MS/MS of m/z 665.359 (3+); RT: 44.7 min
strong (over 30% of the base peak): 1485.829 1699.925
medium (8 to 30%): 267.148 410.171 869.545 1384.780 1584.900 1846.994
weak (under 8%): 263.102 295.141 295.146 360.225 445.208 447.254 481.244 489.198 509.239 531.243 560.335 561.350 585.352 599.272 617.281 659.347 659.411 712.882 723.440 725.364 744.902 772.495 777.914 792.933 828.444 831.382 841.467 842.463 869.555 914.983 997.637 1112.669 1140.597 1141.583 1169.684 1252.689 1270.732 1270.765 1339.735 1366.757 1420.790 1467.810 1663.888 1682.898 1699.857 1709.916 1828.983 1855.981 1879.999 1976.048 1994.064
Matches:
1. FFN[Deamidated]VTNTGDKPLVLSNVK [almost certain, 99%]
Molecular formula: C91H144N22O28
Calculated mass: 1993.0520 Da
Explained intensity: 88%
Backbone bonds with an ion: 15 of 17
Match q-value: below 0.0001
Observed mass: 1993.055 Da
Residues whose order the peaks leave open: N16-K18
Annotation: 263.102 -> internal FN[Deamidated], 267.148 -> a2, 295.146 -> b2, 360.225 -> y3, 410.171 -> b3, 447.254 -> y4, 481.244 -> a4, 509.239 -> b4, 560.335 -> y5, 585.352 -> y11++, 659.411 -> y6, 772.495 -> y7, 841.467 -> y16-H2O++, 869.545 -> y8, 997.637 -> y9, 1112.669 -> y10, 1169.684 -> y11, 1270.732 -> y12, 1366.757 -> y13-H2O, 1384.780 -> y13, 1467.810 -> y14-H2O, 1485.829 -> y14, 1584.900 -> y15, 1682.898 -> y16-NH3, 1699.925 -> y16, 1828.983 -> y17-H2O, 1846.994 -> y17, 1994.064 -> prec

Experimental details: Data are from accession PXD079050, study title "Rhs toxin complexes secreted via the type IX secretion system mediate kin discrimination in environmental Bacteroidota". In terms of species, the sample is from Chryseobacterium nematophagum. Proteins were digested with trypsin. For these measurements the instrument was timsTOF HT.